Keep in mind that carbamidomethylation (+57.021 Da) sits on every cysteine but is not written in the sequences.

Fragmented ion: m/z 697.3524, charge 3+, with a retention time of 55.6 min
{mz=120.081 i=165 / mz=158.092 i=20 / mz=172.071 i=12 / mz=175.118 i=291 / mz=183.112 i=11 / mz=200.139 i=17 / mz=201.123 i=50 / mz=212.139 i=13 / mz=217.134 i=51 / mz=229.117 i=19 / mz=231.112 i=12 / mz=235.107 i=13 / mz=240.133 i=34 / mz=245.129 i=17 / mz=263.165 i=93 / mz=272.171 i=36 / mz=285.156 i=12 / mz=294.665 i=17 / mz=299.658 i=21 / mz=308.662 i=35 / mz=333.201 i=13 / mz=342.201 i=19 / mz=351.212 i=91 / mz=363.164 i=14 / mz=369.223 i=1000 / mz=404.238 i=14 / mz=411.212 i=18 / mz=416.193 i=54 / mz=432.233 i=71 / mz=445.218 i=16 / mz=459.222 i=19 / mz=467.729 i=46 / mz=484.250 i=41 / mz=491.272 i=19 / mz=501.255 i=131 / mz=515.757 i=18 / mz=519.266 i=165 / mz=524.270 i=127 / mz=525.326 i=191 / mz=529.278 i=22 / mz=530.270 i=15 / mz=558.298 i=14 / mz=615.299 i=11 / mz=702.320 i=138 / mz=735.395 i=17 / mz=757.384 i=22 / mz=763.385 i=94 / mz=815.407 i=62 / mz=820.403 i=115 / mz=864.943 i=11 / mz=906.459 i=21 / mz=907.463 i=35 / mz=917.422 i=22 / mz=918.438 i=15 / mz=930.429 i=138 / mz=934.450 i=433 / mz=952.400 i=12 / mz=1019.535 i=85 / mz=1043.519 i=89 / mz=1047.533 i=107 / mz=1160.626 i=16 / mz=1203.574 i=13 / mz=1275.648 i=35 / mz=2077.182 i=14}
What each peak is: 120.08: imm. F; 158.09: y1-NH3; 172.07: internal GN; 175.12: y1; 183.11: internal LS-H2O; 201.12: internal LS; 217.13: internal PF-CO; 229.12: internal ID; 235.11: internal FS; 245.13: internal PF; 272.17: y2; 285.16: internal GNI; 299.66: b6-H2O 2+; 308.66: b6 2+; 342.20: internal IID; 351.21: y3-H2O; 363.16: internal GAFS; 369.22: y3; 404.24: a4; 416.19: internal PFGN; 432.23: b4; 467.73: b9 2+; 484.25: y4; 491.27: a5; 501.26: b5-H2O; 515.76: b10-NH3 2+; 519.27: b5; 524.27: b10 2+; 529.28: internal PFGNI; 702.32: y6; 735.40: a7; 763.39: b7; 815.41: y7; 820.40: b8; 906.46: a9; 917.42: b9-NH3; 930.43: y8; 934.45: b9; 1019.54: a10; 1043.52: y9; 1047.53: b10; 1160.63: b11; 1275.65: b12
Top candidate: RGAFSPFGNIIDLSMDPPR
Conf.: 99%
Could also be: none close
Mods: none
Protein match: Negative elongation factor E (NELFE, P18615)
Measured neutral mass: 2089.035 Da

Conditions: Species of origin: Homo sapiens. MS/MS fragmentation: HCD.